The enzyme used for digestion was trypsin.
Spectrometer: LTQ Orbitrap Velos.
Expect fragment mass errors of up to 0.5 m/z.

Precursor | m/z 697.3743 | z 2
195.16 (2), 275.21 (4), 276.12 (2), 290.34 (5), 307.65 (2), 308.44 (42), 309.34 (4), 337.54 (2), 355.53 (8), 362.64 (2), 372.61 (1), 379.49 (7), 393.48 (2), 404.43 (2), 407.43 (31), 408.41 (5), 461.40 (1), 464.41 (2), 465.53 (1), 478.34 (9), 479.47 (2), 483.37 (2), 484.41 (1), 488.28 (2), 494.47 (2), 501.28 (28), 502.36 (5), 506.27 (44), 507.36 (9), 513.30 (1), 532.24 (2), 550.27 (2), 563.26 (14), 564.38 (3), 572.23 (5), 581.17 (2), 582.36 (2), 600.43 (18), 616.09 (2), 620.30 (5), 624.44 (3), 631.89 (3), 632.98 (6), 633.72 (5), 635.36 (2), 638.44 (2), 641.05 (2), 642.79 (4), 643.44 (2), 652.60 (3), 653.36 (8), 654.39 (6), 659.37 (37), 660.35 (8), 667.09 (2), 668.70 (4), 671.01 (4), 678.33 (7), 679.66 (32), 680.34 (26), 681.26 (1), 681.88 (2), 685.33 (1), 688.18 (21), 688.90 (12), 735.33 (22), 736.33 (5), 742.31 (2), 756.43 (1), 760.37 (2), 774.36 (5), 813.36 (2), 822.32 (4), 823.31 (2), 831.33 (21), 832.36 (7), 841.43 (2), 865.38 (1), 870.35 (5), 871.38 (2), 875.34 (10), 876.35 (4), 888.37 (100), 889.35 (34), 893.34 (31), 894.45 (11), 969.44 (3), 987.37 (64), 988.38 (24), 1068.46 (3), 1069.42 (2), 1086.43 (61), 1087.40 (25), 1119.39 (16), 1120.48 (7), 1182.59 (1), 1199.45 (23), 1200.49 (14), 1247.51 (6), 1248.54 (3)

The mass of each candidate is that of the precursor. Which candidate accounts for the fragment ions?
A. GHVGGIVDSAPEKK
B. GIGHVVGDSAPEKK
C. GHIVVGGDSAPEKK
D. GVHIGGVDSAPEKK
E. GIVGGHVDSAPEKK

Candidate C. Number of matched b and y ions: 18 for A, 18 for B, 26 for C, 19 for D and 15 for E.

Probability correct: 99%
Labelled peaks:
b(2)	195.16
y(2)	275.21
b(4) or y(8)-18^2	407.43
a(5)	478.34
y(4)	501.28
y(4)+i	502.36
b(5)	506.27
b(5)+i	507.36
b(6)	563.26
b(6)+i	564.38
y(5)	572.23
y(12)^2	600.43
b(7)	620.30
y(6)	659.37
y(6)+i	660.35
prec-18^2	688.18
b(8)	735.33
b(8)+i	736.33
y(7)	774.36
b(9)	822.32
b(9)+i	823.31
y(8)	831.33
y(8)+i	832.36
y(9)-18	870.35
b(10)-18	875.34
b(10)-18+i	876.35
y(9)	888.37
y(9)+i	889.35
b(10)	893.34
b(10)+i	894.45
y(10)-18	969.44
y(10)	987.37
y(10)+i	988.38
y(11)-18	1068.46
y(11)	1086.43
y(11)+i	1087.40
b(12)	1119.39
b(12)+i	1120.48
y(12)	1199.45
y(12)+i	1200.49
b(13)	1247.51
b(13)+i	1248.54